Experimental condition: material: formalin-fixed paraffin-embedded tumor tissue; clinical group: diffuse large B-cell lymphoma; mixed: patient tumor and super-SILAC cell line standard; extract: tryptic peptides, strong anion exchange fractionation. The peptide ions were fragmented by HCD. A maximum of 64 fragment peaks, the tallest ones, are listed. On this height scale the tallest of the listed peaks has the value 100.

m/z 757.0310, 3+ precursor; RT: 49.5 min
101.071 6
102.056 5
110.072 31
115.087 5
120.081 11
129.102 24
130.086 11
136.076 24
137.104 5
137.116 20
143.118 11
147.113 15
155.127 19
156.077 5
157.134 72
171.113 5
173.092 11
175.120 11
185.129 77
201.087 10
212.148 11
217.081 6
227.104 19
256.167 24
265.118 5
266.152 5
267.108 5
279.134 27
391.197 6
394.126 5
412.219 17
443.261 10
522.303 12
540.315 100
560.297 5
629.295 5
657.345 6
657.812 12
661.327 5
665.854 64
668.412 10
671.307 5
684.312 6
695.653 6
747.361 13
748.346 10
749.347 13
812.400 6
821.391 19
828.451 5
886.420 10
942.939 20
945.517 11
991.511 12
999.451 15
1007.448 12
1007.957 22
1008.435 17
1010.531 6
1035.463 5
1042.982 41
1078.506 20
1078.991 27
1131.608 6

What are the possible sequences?
IAAENEEDEHSVNYKPPAQK, confident, 99%

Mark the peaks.
147.113 y1; 443.261 y4; 540.315 y5; 668.412 y6; 945.517 y8; 1131.608 y10; 821.391 y14++; 942.939 y16++; 1042.982 y18++; 695.653 y18+++; 1078.506 y19++; 185.129 b2; 256.167 b3; 129.102 y1-H2O; 130.086 y1-NH3; 812.400 y14-H2O++; 157.134 a2; 173.092 int AE-CO; 201.087 int AE; 266.152 int PPA; 267.108 int EH; 101.071 Imm-Q; 102.056 Imm-E; 110.072 Imm-H; 136.076 Imm-Y